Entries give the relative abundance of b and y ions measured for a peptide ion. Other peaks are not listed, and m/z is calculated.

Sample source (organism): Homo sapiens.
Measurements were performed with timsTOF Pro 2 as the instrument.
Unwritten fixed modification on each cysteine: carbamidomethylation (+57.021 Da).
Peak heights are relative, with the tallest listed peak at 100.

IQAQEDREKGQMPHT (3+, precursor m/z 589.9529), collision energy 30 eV
242.150	34	b2
257.124	34	y2
313.187	39	b3
485.218	21	y4
542.272	42	y9^2
549.781	42	b9^2
570.288	14	b5
578.291	59	b10^2
599.785	42	y10^2
613.276	32	y5
664.307	31	y11^2
670.298	22	y6
728.336	39	y12^2
756.367	34	b13^2
763.854	100	y13^2
798.393	16	y7
827.884	45	y14^2

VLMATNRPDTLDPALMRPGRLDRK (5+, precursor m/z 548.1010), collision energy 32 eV
344.200	51	b3
421.254	91	y7^2
499.758	68	b9^2
531.325	45	y4
621.367	38	y10^2
630.328	40	b6
656.885	88	y11^2
705.412	100	y12^2
762.925	69	y13^2
786.429	18	b7
819.467	43	y14^2
841.500	47	y7
883.482	68	b8
927.504	72	y16^2
948.495	38	b17^2
976.031	47	y17^2
1212.641	46	b11

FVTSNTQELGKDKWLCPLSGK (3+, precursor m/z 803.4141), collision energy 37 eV
247.144	44	b2
501.303	26	y5
544.800	85	y9^2
751.413	54	y13^2
774.418	49	y7
879.964	43	y15^2
907.416	27	b8
930.488	58	y16^2
960.497	40	y8
1031.025	53	y18^2
1081.549	100	y19^2
1088.592	43	y9
1131.565	50	b20^2

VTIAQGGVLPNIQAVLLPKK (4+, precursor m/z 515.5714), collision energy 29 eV
275.208	25	y2
314.207	10	b3
372.261	46	y3
384.771	21	y7^2
385.245	17	b4
485.345	34	y4
513.303	15	b5
562.364	15	y10^2
570.325	15	b6
598.429	28	y5
610.890	100	y11^2
627.346	19	b7
667.432	33	y12^2
697.497	11	y6
726.414	15	b8
768.534	24	y7
839.499	10	b9
896.593	16	y8
1009.677	14	y9
1123.720	31	y10
1220.772	18	y11

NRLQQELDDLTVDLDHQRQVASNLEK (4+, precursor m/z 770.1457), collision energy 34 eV
276.155	24	y2
320.680	23	b5^2
331.179	27	y6^2
384.235	40	b3
385.201	34	b6^2
389.239	9	y3
441.743	25	b7^2
499.257	26	b8^2
512.294	42	b4
522.793	13	y9^2
556.770	35	b9^2
586.823	41	y10^2
590.314	20	y5
613.312	100	b10^2
640.353	61	b5
655.352	19	y11^2
661.352	17	y6
663.836	36	b11^2
712.866	30	y12^2
713.370	40	b12^2
769.395	70	b6
769.408	58	y13^2
770.884	26	b13^2
826.921	28	y14^2
827.426	57	b14^2
876.455	66	y15^2
882.479	20	b7
888.479	3	y8
926.979	56	y16^2
983.521	33	y17^2
997.506	20	b8
1017.498	22	b17^2
1041.035	63	y18^2
1098.548	16	y19^2
1112.533	37	b9
1155.090	19	y20^2
1172.638	18	y10
1219.612	23	y21^2
1225.617	20	b10
1244.631	6	b21^2
1326.665	15	b11
1425.733	2	b12
1537.808	6	y13
1652.835	8	y14

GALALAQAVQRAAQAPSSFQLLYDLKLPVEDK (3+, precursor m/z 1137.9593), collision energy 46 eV
313.187	49	b4
587.304	47	y5
611.357	50	b13^2
675.386	71	b14^2
710.905	83	b15^2
828.483	84	y7
904.496	80	y15^2
923.531	94	b10
941.567	58	y8
1040.568	91	b21^2
1150.669	79	b12
1219.657	50	y10
1394.256	100	y25^2
1413.287	79	b27^2
1445.825	9	y12

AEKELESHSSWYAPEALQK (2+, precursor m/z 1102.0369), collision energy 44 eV
459.293	61	y4
685.388	56	y6
700.351	100	b6
756.425	59	y7
1011.474	29	b9
1105.568	58	y9
1503.723	39	y13
1518.686	32	b13